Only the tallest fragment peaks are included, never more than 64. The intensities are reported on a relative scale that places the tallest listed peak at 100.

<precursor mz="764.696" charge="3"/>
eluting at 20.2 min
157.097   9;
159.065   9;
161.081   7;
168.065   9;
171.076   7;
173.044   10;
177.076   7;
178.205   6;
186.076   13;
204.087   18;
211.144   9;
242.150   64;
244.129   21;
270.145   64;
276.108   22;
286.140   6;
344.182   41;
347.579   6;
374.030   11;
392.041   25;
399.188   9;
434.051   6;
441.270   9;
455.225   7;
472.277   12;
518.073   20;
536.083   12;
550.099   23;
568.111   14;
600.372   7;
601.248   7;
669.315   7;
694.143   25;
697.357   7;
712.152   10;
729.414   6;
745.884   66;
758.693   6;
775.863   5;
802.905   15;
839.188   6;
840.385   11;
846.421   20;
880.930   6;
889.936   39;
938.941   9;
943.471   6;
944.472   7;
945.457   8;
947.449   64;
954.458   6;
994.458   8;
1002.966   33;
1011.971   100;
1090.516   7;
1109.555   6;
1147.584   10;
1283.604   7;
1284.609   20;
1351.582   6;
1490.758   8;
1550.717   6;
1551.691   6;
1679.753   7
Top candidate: [Acetyl]-AGVEDSSNPGVQHQDEKKPLD - very strong
PTMs: acetylation on the N-terminus
Calculated monoisotopic mass: 2291.0666 Da
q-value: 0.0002
Source protein: Small ubiquitin-related modifier (LOC112288747, A9SAQ5)
Protein's organism: Physcomitrium patens
Order taken from the database: A1-G2, G10-Q12, H13-D15, P19-D21
Fragment matches: internal GV at 157.097, b2 at 171.076, internal PL at 211.144, a3 at 242.150, b3 at 270.145, internal GVE at 286.140, y3 at 344.182, b4 at 399.188, y4 at 472.277, y5 at 600.372, b6 at 601.248, y12++ at 697.357, y6 at 729.414, y13++ at 745.884, precursor-H2O+++ at 758.693, y14++ at 802.905, y15++ at 846.421, y16-H2O++ at 880.930, y16++ at 889.936, y17-NH3++ at 938.941, y17++ at 947.449, y18-H2O++ at 1002.966, y18++ at 1011.971, y9 at 1109.555, y13 at 1490.758

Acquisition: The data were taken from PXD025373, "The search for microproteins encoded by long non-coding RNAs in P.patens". The biological source of the sample is Physcomitrium patens. Endogenous peptide extraction as described previously; LC-MS/MS on a Q Exactive HF. Sample conditions: material: gametophore; extract: endogenous peptides. The experiment did not involve protease digestion of the sample. Instrument: Q Exactive HF (fragmentation by HCD).